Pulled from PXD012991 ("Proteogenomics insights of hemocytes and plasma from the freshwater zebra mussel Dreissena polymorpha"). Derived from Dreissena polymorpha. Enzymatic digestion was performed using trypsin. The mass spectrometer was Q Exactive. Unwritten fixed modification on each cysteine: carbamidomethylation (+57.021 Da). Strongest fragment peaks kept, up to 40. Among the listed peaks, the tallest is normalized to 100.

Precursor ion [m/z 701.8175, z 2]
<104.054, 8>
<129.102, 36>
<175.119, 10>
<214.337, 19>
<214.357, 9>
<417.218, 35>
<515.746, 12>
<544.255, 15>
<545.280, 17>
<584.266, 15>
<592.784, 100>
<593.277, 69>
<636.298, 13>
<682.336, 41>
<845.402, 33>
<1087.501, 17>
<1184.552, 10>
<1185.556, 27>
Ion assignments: 175.119 y1 | 417.218 y3 | 545.280 y4 | 682.336 y5 | 845.402 y6 | 515.746 y8++ | 1087.501 y9 | 544.255 y9++ | 1184.552 y10 | 592.784 y10++ | 636.298 y11++ | 584.266 y10-NH3++ | 104.054 Imm-M
Interpretation: MSPGGQYHQNQR - 0.99
Mods: none; Molecular formula: C57H87N21O19S; Precursor mass error: -0.2 ppm; Matched intensity: 67%; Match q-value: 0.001; Protein: Wiskott-Aldrich syndrome protein family member (DPMN_050697, A0A9D4HNB3); Residues: 430-441; Neutral mass: 1401.620 Da